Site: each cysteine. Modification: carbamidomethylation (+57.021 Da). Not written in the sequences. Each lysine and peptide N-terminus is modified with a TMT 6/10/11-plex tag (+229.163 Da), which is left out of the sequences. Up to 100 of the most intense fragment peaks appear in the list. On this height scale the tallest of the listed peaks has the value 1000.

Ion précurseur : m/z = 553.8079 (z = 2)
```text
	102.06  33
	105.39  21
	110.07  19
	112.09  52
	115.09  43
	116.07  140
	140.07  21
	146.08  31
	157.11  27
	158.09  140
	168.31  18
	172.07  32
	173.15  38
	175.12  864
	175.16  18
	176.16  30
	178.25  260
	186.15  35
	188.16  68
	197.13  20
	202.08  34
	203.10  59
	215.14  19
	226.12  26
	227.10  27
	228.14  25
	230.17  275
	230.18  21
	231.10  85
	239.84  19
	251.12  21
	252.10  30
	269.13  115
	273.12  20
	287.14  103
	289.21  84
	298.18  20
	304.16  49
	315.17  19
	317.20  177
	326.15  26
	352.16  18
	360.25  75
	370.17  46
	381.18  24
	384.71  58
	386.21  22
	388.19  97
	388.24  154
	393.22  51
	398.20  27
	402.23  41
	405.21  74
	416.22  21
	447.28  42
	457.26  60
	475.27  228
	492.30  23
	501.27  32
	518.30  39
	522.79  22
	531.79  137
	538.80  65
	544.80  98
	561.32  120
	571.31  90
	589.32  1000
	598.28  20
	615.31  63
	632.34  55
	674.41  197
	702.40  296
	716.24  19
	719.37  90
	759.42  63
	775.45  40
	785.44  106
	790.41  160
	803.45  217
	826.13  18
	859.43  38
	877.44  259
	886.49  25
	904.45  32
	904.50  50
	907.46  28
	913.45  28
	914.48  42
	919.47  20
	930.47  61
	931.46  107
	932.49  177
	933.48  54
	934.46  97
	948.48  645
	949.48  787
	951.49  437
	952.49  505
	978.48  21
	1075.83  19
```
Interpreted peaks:
  175.12 y1
  304.16 y2
  405.21 y3
  518.30 y4
  632.34 y5
  719.37 y6
  790.41 y7
  317.20 b1
  388.24 b2
  475.27 b3
  589.32 b4
  702.40 b5
  803.45 b6
  932.49 b7
  157.11 y1-H2O
  158.09 y1-NH3
  287.14 y2-NH3
  388.19 y3-NH3
  501.27 y4-NH3
  615.31 y5-NH3
  457.26 b3-H2O
  571.31 b4-H2O
  785.44 b6-H2O
  914.48 b7-H2O
  289.21 a1
  360.25 a2
  447.28 a3
  561.32 a4
  674.41 a5
  775.45 a6
  904.50 a7
  544.80 precursor-H2O^2
  197.13 internal LT-H2O
  202.08 internal SN
  203.10 internal TE-CO
  215.14 internal LT
  228.14 internal NL
  231.10 internal TE
  273.12 internal ASN
  315.17 internal SNL
  386.21 internal ASNL
  416.22 internal SNLT
  102.06 immonium E
  112.09 immonium R-NH3
  230.17 intact tag
Possible identities:
1. SASNLTER (confidence 99%)
Modified residues: only the fixed ones
Elemental formula: C42[13C]4H80N13[15N]O17
Backbone bonds with an ion: 7 of 7
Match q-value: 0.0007
Protein: Stage 0 sporulation protein A homolog (Dhaf_1230, B8G172)
Position in protein: 149-156
Species: Desulfitobacterium hafniense
Observed mass: 1105.601 Da
Stretches of unproven order: none

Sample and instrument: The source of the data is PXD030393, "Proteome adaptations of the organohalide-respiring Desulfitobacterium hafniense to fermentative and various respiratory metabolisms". The biological material was derived from Desulfitobacterium hafniense DCB-2. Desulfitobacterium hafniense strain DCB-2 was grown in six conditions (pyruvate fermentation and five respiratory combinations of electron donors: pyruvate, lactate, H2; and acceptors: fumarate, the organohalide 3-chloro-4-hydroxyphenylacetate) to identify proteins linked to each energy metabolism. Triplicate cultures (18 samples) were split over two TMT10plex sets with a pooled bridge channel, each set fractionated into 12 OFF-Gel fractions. The sample: strain: DCB-2; material: cells; extract: OFF-Gel peptide fraction; fraction: 08. The enzyme used for digestion was trypsin. MS instrument: Orbitrap Fusion Lumos | fragmentation: HCD.